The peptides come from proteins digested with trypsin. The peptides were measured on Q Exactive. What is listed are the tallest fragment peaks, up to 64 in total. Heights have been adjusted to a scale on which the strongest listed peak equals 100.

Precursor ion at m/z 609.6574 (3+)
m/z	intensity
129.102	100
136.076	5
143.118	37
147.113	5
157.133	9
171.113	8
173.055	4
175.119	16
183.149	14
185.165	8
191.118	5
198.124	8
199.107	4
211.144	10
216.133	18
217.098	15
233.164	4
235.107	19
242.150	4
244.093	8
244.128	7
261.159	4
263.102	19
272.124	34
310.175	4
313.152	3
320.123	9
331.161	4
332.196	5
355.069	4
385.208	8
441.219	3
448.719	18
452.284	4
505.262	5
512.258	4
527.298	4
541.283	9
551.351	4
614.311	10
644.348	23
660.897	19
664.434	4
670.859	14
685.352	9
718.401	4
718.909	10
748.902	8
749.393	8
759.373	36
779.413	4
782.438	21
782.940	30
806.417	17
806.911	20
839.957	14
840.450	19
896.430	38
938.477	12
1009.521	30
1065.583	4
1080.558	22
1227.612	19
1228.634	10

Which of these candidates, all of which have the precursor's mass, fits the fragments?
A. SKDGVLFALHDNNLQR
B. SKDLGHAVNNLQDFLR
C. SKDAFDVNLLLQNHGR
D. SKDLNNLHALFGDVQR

A, which is SKDGVLFALHDNNLQR. Looking at matched b and y ions, we get 16 for A, 5 for B, 5 for C and 5 for D.

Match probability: 99%
Interpreted peaks: y7 (896.430), y6 (759.373), DGV internal (272.124), y8 (1009.521), y5 (644.348), y9 (1080.558), y10 (1227.612), y7²⁺ (448.719), b2 (216.133), y14²⁺ (806.417), y1 (175.119), y11²⁺ (670.859), y10²⁺ (614.311), y13²⁺ (748.902), DGVL internal (385.208), b2-H2O (198.124), b5²⁺ (244.128), LFA internal (332.196), y8²⁺ (505.262), b3 (331.161), b2-NH3 (199.107), b3-H2O (313.152)